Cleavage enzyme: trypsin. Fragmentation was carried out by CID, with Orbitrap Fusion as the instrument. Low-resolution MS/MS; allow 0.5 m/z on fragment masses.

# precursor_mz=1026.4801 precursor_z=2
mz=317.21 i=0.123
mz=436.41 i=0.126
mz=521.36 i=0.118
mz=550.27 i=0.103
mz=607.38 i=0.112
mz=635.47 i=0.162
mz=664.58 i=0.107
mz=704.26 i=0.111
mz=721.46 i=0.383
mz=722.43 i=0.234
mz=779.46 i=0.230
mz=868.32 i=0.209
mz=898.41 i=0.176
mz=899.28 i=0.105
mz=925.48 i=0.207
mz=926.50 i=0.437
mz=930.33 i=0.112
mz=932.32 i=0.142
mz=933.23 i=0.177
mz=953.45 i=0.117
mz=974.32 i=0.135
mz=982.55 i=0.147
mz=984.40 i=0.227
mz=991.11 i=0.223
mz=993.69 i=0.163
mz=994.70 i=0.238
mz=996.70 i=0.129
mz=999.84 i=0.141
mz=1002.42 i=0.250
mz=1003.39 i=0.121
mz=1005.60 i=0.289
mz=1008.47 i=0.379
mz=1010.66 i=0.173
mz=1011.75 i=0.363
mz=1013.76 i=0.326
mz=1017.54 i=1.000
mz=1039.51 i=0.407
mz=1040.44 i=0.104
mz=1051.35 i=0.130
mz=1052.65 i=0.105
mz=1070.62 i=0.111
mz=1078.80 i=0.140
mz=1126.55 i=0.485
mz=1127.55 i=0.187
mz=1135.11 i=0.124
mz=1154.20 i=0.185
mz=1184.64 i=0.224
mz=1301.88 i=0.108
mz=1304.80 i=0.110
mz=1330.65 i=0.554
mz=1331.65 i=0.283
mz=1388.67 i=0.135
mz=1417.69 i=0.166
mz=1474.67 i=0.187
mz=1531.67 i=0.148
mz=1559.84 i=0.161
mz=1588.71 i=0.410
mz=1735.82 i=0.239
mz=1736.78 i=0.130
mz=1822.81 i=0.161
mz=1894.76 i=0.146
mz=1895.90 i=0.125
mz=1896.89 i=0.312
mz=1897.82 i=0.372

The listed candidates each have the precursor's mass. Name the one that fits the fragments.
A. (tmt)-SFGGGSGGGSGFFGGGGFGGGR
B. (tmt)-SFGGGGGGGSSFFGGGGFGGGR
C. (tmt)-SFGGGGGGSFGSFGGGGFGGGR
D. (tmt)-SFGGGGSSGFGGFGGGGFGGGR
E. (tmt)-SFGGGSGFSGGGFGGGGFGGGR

Answer E: (tmt)-SFGGGSGFSGGGFGGGGFGGGR. Number of matched b and y ions: 20 for A, 17 for B, 18 for C, 22 for D and 26 for E.

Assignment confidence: firm
What each peak is: 317.21 -> b1 | 436.41 -> a2 | 521.36 -> b3 | 550.27 -> y6 | 607.38 -> y7 | 635.47 -> b5 | 704.26 -> y9-NH3 or b6-H2O | 721.46 -> y9 | 722.43 -> b6 | 779.46 -> b7 | 868.32 -> y10 or y21++ | 925.48 -> y11 | 926.50 -> b8 | 982.55 -> y12 | 1017.54 -> parent-H2O++ | 1039.51 -> y13 | 1040.44 -> y13 iso1 | 1052.65 -> b10-H2O | 1070.62 -> b10 | 1126.55 -> y14 | 1184.64 -> b12 | 1330.65 -> y16 | 1388.67 -> b14 | 1417.69 -> y17 | 1474.67 -> y18 | 1531.67 -> y19 | 1559.84 -> b17 | 1588.71 -> y20 | 1735.82 -> y21 | 1736.78 -> y21 iso1